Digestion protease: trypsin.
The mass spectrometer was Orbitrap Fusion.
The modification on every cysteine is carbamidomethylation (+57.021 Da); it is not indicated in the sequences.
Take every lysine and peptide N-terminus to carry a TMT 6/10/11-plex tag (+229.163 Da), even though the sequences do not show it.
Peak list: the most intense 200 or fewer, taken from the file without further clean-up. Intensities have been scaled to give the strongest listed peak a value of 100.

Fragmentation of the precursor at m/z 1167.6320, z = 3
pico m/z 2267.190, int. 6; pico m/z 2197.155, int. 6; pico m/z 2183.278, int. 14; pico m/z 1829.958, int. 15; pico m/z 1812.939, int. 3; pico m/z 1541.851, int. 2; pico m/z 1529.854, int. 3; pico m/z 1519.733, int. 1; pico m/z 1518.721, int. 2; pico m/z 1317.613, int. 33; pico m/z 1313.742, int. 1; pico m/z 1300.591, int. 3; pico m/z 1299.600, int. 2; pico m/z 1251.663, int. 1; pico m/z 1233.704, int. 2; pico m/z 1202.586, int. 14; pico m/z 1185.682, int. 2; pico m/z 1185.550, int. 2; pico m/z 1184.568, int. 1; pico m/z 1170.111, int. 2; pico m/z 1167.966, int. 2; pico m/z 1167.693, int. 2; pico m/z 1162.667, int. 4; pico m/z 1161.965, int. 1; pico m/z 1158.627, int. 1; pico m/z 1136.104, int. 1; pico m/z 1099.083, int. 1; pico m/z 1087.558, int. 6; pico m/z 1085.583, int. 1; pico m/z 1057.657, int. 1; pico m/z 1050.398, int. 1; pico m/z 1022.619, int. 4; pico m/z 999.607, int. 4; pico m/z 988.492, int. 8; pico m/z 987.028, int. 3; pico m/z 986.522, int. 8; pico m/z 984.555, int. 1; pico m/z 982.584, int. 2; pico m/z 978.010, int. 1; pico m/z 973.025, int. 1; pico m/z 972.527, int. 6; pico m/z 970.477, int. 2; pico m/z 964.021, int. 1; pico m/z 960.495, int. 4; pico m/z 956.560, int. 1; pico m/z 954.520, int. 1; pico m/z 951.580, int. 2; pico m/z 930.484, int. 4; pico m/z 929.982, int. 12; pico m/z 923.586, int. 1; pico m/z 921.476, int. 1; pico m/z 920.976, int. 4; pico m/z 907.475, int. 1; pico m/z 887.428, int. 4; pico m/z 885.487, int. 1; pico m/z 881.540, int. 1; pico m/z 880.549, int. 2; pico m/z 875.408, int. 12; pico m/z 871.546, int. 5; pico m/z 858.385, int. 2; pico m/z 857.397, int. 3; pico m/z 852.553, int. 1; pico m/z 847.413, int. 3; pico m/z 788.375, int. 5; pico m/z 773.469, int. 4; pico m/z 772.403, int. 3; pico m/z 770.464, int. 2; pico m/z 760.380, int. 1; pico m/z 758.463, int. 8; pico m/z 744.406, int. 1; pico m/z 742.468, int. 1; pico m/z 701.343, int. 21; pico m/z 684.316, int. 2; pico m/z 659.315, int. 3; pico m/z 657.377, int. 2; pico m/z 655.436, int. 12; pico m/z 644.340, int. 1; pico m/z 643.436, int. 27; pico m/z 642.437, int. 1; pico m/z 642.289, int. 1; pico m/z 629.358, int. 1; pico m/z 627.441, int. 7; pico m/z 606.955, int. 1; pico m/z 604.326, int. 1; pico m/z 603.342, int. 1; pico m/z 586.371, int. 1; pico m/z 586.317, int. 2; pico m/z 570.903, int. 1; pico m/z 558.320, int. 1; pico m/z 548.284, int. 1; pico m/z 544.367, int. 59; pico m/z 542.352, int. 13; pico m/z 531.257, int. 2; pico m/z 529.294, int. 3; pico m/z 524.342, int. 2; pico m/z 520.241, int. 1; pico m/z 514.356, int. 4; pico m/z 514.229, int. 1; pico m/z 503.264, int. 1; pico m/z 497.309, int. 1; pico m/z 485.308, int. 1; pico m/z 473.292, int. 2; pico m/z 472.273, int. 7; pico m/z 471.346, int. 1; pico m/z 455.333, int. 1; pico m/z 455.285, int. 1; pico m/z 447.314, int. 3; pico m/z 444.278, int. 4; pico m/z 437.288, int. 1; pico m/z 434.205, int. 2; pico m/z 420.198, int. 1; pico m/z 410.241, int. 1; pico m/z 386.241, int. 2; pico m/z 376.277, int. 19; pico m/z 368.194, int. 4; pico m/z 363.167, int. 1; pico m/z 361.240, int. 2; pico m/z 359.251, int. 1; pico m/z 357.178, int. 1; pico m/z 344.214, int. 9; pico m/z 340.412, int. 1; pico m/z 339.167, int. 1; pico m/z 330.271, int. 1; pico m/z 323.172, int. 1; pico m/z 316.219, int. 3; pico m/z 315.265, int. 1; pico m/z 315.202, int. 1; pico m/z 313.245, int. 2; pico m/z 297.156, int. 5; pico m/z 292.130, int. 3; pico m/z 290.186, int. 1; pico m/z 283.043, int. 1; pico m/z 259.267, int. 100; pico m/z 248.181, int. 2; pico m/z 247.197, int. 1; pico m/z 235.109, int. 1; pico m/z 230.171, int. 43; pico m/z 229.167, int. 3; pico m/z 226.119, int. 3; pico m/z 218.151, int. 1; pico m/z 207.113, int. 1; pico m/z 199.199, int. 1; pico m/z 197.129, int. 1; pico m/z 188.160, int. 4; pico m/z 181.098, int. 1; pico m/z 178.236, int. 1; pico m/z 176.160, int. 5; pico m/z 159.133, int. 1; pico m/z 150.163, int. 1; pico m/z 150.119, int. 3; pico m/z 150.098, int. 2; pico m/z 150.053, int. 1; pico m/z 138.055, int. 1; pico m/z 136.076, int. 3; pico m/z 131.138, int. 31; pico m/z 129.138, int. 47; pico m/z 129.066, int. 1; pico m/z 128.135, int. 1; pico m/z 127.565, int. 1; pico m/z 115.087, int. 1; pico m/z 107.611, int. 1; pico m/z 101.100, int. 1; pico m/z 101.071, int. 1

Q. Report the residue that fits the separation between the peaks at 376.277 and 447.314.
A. The spacing of 71.037 matches alanine (A), whose residue mass is 71.037.

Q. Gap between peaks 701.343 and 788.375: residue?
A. A difference of 87.032 is observed; it matches serine (S), residue mass 87.032.

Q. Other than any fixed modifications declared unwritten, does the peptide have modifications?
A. No modifications to list.

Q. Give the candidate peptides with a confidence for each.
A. NQGGDSSIVDDPSKLPQAAYQIDVPAK
Certainty: confident, 99%
Lower-ranked matches: none found

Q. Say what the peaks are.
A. 101.071 = immonium Q | 128.135 = reporter ion | 129.138 = reporter ion | 131.138 = reporter ion | 136.076 = immonium Y | 197.129 = int VP | 207.113 = int AY-CO | 226.119 = int PQ | 230.171 = tag ion | 235.109 = int AY | 292.130 = int YQ | 297.156 = int PQA | 316.219 = a1 | 344.214 = b1 | 357.178 = int QID | 359.251 = y1-NH3 | 363.167 = int AYQ | 368.194 = int PQAA | 376.277 = y1 | 410.241 = int LPQA | 434.205 = int QAAY | 444.278 = a2 | 447.314 = y2 | 472.273 = b2 | 520.241 = int YQID | 524.342 = int PSK-H2O | 529.294 = b3 | 531.257 = int PQAAY | 542.352 = int PSK | 544.367 = y3 | 558.320 = a4 | 586.317 = b4 | 643.436 = y4 | 655.436 = int PSKL | 657.377 = int DPSK | 659.315 = int PQAAYQ | 684.316 = b5-NH3 | 701.343 = b5 | 758.463 = y5 | 760.380 = a6 | 788.375 = b6 | 847.413 = a7 | 857.397 = b7-H2O | 858.385 = b7-NH3 | 871.546 = y6 | 875.408 = b7 | 880.549 = int PSKLPQ | 920.976 = b14-H2O^2 | 921.476 = b14-H2O^2 iso1 | 929.982 = b14^2 | 930.484 = b14^2 iso1 | 960.495 = a8 | 970.477 = b8-H2O | 978.010 = b15-NH3^2 | 982.584 = y7-NH3 | 986.522 = b15^2 | 987.028 = b15^2 iso1 | 988.492 = b8 | 999.607 = y7 | 1087.558 = b9 | 1099.083 = b17^2 | 1161.965 = parent-NH3^3 | 1162.667 = y8 | 1170.111 = b19^2 | 1184.568 = b10-H2O | 1185.550 = b10-NH3 | 1202.586 = b10 | 1233.704 = y9 | 1299.600 = b11-H2O | 1300.591 = b11-NH3 | 1313.742 = y20^2 | 1317.613 = b11 | 1529.854 = y12 | 2197.155 = b17

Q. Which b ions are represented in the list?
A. b1, b2, b3, b4, b5, b6, b7, b8, b9, b10, b11, b14, b15, b17 and b19.

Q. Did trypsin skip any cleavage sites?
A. No cut occurred after K14, so the count is 1.